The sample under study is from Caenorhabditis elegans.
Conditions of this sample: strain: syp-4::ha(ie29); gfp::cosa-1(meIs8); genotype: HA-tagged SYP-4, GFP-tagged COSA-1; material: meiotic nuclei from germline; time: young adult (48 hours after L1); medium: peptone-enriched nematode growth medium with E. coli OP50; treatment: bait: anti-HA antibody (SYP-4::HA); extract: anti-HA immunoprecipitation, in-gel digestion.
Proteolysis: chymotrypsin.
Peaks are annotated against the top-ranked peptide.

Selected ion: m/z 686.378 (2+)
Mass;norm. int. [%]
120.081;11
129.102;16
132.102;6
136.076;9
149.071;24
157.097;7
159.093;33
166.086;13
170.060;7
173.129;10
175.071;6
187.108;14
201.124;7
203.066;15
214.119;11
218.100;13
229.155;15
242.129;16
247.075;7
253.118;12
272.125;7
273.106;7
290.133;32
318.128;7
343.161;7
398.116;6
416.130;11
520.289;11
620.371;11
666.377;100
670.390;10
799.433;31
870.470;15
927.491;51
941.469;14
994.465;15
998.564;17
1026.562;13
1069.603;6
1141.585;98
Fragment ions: {"y1": 132.102, "a2": 173.129, "b2": 201.124, "internal GVD": 272.125, "internal AGVD": 343.161, "y10-NH3^2+": 520.289, "b6": 670.390, "b7": 799.433, "b8": 870.470, "b9": 927.491, "a10": 998.564, "b10": 1026.562, "b11": 1141.585}
What it could be:
#1 TVDRVVEAGVDVL - 99%
Calculated mass: 1370.7405 Da | Bonds covered: 8 of 12 | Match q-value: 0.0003 | Residues the ladder does not order: T1-V2, D3-V6